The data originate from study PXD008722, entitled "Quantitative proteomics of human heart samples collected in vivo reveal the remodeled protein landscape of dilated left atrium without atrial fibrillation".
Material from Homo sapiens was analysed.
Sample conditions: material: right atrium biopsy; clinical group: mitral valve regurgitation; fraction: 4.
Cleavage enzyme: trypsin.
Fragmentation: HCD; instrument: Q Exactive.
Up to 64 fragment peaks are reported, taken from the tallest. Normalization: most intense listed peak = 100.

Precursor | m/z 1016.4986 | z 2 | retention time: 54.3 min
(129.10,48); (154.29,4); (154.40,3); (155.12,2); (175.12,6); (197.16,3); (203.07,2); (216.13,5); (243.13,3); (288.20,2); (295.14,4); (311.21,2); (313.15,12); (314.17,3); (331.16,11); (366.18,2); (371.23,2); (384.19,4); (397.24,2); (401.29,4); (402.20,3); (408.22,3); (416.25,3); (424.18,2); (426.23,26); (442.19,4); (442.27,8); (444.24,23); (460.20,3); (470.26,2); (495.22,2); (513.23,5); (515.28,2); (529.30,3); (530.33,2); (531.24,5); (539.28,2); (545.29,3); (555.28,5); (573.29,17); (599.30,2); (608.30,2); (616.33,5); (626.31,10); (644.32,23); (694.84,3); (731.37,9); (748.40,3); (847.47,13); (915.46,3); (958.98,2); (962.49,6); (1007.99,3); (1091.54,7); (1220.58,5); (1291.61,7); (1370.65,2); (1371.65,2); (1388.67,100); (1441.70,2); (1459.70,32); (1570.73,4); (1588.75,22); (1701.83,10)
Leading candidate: DSKLEAPAEEDVW(+31.99)EILR
Estimated confidence: fairly high
Runners-up: none in contention
Modifications: dioxidation on W13; Elemental formula: C88H138N22O33; Calculated monoisotopic mass: 2030.9797 Da; Precursor mass error: +1.5 ppm; Source protein: Myosin-binding protein C, cardiac-type (MYBPC3, Q14896); Species: Homo sapiens; Measured neutral mass: 2030.983 Da; Residues the ladder does not order: none
Peak assignments: 175.12 (y1+), 203.07 (b2+), 216.13 (int SK), 243.13 (int LE), 288.20 (y2+), 313.15 (b3-H2O+), 314.17 (int LEA), 331.16 (b3+), 371.23 (int KLE), 401.29 (y3+), 416.25 (a4+), 426.23 (b4-H2O+), 442.27 (int KLEA), 444.24 (b4+), 530.33 (y4+), 545.29 (a5+), 555.28 (b5-H2O+), 573.29 (b5+), 616.33 (a6+), 626.31 (b6-H2O+), 644.32 (b6+), 694.84 (y11++), 731.37 (y5-NH3+), 748.40 (y5+), 847.47 (y6+), 915.46 (y15++), 958.98 (y16++), 962.49 (y7+), 1007.99 (p-NH3++), 1091.54 (y8+), 1220.58 (y9+), 1291.61 (y10+), 1370.65 (y11-H2O+), 1371.65 (y11-NH3+), 1388.67 (y11+), 1441.70 (y12-H2O+), 1459.70 (y12+), 1570.73 (y13-H2O+), 1588.75 (y13+), 1701.83 (y14+)